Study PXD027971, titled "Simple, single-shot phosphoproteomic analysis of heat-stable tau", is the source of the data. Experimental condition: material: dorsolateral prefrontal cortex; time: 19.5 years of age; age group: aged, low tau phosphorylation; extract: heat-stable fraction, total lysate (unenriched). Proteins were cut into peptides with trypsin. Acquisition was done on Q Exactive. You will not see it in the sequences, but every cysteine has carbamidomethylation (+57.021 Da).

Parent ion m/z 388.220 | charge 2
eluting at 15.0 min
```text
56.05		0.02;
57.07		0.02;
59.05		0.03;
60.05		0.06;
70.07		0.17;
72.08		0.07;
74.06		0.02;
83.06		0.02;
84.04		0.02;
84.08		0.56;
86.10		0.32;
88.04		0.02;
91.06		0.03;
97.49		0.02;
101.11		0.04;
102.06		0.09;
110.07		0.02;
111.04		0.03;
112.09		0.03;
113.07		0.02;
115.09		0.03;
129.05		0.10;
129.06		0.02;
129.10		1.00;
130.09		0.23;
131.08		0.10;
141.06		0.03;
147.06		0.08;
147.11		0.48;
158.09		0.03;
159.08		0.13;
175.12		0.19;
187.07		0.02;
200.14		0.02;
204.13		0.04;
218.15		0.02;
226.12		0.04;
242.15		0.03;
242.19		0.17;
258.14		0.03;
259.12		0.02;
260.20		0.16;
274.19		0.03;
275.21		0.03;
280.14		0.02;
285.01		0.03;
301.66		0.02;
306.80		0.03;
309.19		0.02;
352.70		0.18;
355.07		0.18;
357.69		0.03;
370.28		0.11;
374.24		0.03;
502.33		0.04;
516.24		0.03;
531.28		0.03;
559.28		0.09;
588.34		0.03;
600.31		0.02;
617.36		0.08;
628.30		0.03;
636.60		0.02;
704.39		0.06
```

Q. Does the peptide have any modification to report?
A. No modification to report.

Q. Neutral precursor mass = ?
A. 774.425 Da, calculated as (m/z − 1.00728) × 2.

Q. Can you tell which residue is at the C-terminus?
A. K, lysine.

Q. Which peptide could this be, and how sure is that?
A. {"ASDKNIK": "99%"}

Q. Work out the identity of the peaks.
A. 147.11 = y1 | 260.20 = y2 | 374.24 = y3 | 502.33 = y4 | 617.36 = y5 | 309.19 = y5 2+ | 704.39 = y6 | 352.70 = y6 2+ | 159.08 = b2 | 516.24 = b5 | 129.10 = y1-H2O | 130.09 = y1-NH3 | 242.19 = y2-H2O | 141.06 = b2-H2O | 131.08 = a2 | 60.05 = imm(S) | 84.08 = imm(K-NH3) | 86.10 = imm(L/I) | 88.04 = imm(D) | 101.11 = imm(K)

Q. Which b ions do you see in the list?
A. b2 and b5.